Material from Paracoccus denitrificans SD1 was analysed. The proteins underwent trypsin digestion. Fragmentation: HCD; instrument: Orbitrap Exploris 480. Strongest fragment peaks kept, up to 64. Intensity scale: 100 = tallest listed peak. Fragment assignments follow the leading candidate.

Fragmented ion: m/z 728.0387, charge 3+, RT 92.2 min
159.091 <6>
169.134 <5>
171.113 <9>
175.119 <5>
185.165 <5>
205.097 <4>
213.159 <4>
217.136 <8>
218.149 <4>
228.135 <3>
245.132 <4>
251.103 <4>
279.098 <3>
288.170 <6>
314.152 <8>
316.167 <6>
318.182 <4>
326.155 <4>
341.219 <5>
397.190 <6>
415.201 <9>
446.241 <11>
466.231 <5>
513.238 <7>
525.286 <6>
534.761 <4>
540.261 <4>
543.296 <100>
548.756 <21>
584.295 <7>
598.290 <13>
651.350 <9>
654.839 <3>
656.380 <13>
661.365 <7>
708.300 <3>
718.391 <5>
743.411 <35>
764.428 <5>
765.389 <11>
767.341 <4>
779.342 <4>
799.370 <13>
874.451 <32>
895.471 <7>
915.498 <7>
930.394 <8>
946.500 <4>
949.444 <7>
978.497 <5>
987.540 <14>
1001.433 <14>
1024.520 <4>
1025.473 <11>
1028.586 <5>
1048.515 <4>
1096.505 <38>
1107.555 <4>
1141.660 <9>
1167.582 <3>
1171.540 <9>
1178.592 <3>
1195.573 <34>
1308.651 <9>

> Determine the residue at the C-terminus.
K (lysine).

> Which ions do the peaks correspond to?
- 218.15: y2
- 446.24: y4
- 543.30: y5
- 656.38: y6
- 743.41: y7
- 874.45: y8
- 987.54: y9
- 205.10: b2
- 318.18: b3
- 799.37: b8
- 1025.47: b10
- 513.24: b10++
- 1096.51: b11
- 548.76: b11++
- 1195.57: b12
- 598.29: b12++
- 1308.65: b13
- 1167.58: a12
- 171.11: internal GL
- 185.17: internal VL-CO
- 213.16: internal VL
- 217.14: internal LM-CO
- 245.13: internal LM
- 326.16: internal PPM
- 397.19: internal PPMA

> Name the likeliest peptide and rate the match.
{"FGLATGHDPEAVLMSLPPMAK": "very strong"}

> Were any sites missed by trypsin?
No missed sites.